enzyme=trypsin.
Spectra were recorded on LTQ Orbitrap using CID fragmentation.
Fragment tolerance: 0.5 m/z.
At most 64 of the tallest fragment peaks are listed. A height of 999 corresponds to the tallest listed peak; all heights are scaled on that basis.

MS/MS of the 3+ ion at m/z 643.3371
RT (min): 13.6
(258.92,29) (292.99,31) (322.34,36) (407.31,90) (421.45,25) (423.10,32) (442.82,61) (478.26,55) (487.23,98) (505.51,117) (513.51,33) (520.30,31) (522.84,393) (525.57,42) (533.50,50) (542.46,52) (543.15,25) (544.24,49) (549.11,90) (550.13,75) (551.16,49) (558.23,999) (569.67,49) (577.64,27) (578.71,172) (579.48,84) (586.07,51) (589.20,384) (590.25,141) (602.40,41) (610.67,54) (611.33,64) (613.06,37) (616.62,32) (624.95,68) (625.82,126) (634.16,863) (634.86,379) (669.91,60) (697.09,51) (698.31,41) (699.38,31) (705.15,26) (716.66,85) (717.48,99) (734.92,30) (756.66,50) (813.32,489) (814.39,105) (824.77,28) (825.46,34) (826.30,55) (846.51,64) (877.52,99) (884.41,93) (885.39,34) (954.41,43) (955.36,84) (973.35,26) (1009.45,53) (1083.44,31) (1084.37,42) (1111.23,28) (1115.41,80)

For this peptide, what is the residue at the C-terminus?
The residue is arginine (R).

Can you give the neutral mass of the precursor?
Computed: 1926.989 Da. Method: (m/z − 1.00728) × 3.

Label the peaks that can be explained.
602.40 (y5), 813.32 (y7 +PN), 407.31 (y7++), 884.41 (y8 +A), 1083.44 (y10 +QA), 542.46 (y10++), 577.64 (y11++ +A), 669.91 (y13++ +PS), 824.77 (y17++), 973.35 (b11), 487.23 (b11++), 522.84 (b12++ +A), 1115.41 (b13 +A), 558.23 (b13++), 877.52 (b19++), 549.11 (b13-H2O++), 955.36 (y9 or b11-H2O), 814.39 (y7 isotope), 885.39 (y8 isotope)

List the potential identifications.
AHAPAAAPSAQAAPNGEIQR, probability 0.99

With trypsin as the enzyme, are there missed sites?
Missed cleavages: none.

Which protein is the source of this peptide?
DNA-directed DNA polymerase (C8U37_11627, A0A2T5IFR8), residues 362 to 381.

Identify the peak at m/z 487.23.
m/z 487.23: b11++, the first 11 residues (AHAPAAAPSAQ), charge 2+.

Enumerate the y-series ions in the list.
y5, y7, y8, y10, y11, y13 and y17.